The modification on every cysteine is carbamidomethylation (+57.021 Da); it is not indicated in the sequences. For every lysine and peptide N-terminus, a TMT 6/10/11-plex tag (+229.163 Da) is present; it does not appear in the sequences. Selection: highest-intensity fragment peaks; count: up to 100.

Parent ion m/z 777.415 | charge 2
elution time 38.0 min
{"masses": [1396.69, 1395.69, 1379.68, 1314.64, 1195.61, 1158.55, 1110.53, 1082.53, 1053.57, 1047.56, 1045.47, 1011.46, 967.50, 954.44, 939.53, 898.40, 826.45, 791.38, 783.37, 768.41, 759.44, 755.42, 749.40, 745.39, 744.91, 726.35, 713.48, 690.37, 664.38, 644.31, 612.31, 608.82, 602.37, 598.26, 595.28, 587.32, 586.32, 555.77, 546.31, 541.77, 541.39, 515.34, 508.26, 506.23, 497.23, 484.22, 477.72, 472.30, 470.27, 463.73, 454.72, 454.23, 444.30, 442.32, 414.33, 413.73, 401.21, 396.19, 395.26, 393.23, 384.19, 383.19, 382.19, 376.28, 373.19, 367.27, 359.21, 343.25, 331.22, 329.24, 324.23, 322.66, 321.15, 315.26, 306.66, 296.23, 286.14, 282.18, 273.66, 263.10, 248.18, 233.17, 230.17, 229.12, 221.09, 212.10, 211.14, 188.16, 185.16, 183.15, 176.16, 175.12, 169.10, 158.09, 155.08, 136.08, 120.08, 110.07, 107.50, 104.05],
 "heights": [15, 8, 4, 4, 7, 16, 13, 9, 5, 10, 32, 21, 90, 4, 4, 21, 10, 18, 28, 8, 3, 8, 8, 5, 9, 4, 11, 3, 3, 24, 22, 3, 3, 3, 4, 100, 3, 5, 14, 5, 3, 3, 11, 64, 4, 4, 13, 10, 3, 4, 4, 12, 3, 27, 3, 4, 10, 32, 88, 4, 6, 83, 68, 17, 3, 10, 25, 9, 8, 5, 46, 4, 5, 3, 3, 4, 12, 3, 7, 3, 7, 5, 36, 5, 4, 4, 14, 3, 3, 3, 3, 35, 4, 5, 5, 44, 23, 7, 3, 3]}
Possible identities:
1. ELDPAALNYYR - very high
Theoretical neutral mass: 1552.8088 Da
Matched intensity: 30%
Cleavages seen: 8 of 10
Protein match: SLH domain-containing protein (DQK91_11995, A0A6P1ZGI0)
Precursor neutral mass: 1552.815 Da
Identified fragments: 587.32 [b3] | 967.50 [y8] | 136.08 [imm Y] | 230.17 [cleaved tag] | 175.12 [y1] | 359.21 [b1] | 826.45 [b6] | 472.30 [b2] | 1082.53 [y9] | 331.22 [a1] | 768.41 [parent-H2O++] | 755.42 [b5] | 1195.61 [y10] | 321.15 [y2-NH3] | 541.77 [y9++] | 158.09 [y1-NH3] | 1053.57 [b8] | 484.22 [y3-NH3] | 939.53 [b7] | 444.30 [a2] | 598.26 [y4-NH3]

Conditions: The sample was sourced from Oceanidesulfovibrio marinus. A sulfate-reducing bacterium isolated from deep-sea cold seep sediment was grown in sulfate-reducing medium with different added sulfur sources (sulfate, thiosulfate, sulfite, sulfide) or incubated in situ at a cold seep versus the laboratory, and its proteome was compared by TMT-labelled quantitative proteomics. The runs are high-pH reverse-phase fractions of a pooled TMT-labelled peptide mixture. Sample conditions: run type: fraction series; strain: CS1; material: cells. Proteins were cut into peptides with trypsin. The instrument was Q Exactive Plus, and the fragmentation method was HCD.